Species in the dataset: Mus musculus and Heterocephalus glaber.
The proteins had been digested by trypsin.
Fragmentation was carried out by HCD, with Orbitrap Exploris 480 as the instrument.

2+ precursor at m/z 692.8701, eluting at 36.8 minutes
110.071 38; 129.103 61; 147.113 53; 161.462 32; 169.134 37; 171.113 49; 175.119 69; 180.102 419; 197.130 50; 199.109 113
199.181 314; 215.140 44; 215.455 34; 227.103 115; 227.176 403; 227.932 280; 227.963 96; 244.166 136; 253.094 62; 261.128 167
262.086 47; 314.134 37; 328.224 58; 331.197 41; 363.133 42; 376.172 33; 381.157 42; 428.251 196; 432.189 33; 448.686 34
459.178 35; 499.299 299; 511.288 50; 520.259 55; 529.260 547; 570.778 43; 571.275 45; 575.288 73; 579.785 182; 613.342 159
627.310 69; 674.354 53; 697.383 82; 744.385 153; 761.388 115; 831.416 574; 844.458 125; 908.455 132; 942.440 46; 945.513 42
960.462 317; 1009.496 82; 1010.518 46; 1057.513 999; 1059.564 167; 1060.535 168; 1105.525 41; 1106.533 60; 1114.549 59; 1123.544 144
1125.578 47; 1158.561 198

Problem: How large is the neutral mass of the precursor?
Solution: Taking the proton mass 1.00728 off the m/z and then multiplying by 2 gives 1383.726 Da.

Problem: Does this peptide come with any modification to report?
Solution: No, nothing to report.

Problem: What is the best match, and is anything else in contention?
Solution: ILTPESMNPQVR - very high, 99%

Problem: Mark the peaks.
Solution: 171.11: internal TP-CO; 175.12: y1; 197.13: internal LT-H2O; 199.11: internal TP; 199.18: a2; 215.14: internal LT; 227.10: internal PE; 227.18: b2; 314.13: internal PES; 328.22: b3; 499.30: y4; 520.26: y9-H2O++; 529.26: y9++; 570.78: y10-H2O++; 571.28: y10-NH3++; 579.79: y10++; 613.34: y5; 744.39: y6; 831.42: y7; 960.46: y8; 1057.51: y9; 1158.56: y10
Likely interfering peptide: IM[+15.9949]NTFSVM[+15.9949]PSPK, 2+, precursor 692.34. Ions: 147.11: y1; 244.17: y2; 261.13: b2; 331.20: y3; 428.25: y4; 575.29: y5; 674.35: y6; 761.39: y7; 908.46: y8; 1123.54: y10